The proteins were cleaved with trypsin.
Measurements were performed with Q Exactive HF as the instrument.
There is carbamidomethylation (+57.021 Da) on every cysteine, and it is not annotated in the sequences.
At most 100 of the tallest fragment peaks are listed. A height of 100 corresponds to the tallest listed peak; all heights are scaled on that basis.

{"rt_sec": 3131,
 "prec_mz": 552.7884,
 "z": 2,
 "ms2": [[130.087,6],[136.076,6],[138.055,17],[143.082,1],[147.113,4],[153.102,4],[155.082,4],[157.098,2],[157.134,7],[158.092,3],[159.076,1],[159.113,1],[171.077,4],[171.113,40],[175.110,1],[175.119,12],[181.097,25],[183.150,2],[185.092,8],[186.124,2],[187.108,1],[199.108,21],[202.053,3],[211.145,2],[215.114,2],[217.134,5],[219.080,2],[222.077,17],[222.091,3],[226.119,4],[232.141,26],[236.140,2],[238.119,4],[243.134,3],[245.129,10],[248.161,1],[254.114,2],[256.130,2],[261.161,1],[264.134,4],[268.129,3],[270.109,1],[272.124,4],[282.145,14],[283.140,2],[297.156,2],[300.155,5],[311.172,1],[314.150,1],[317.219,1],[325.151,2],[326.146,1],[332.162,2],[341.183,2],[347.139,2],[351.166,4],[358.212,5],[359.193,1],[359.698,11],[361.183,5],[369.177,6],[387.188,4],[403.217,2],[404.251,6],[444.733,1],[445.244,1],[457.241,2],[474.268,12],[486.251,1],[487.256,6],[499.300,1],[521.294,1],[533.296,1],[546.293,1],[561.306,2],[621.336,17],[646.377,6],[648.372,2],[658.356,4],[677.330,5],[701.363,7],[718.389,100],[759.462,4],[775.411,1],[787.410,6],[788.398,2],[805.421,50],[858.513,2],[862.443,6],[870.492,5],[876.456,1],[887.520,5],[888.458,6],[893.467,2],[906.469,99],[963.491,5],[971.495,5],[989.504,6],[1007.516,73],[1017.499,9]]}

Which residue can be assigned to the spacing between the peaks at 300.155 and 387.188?
The gap amounts to 87.033; the matching residue is serine (S) at residue mass 87.032.

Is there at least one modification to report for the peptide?
No, there is none to report.

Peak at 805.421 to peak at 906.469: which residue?
The difference is 101.048, which corresponds to threonine (T), residue mass 101.048.

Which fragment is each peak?
157.10 -> SP-CO internal, 158.09 -> y1-NH3, 171.11 -> a2, 175.12 -> y1, 181.10 -> b2-H2O, 185.09 -> SP internal, 199.11 -> b2, 215.11 -> y2-NH3, 217.13 -> PF-CO internal, 232.14 -> y2, 243.13 -> LE internal, 245.13 -> PF internal, 261.16 -> FL internal, 282.15 -> b3-H2O, 300.16 -> b3, 311.17 -> y5++, 314.15 -> SPF-H2O internal, 332.16 -> SPF internal, 358.21 -> PFL internal, 359.19 -> a4, 359.70 -> y6++, 361.18 -> y3, 369.18 -> b4-H2O, 387.19 -> b4, 403.22 -> y7++, 444.73 -> y8-H2O++, 445.24 -> SPFL internal, 457.24 -> y4-NH3, 474.27 -> y4, 487.26 -> PFLE internal, 621.34 -> y5, 701.36 -> y6-NH3, 718.39 -> y6, 787.41 -> y7-H2O, 788.40 -> y7-NH3, 805.42 -> y7, 888.46 -> y8-H2O, 906.47 -> y8, 989.50 -> y9-H2O, 1007.52 -> y9

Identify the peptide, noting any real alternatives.
PTTSPFLEGR [0.99]

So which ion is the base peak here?
The ion y6 accounts for m/z 718.389: the last 6 residues (PFLEGR), charge 1+.

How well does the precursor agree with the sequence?
The deviation from the calculated m/z of 552.7878 is +1.0 ppm.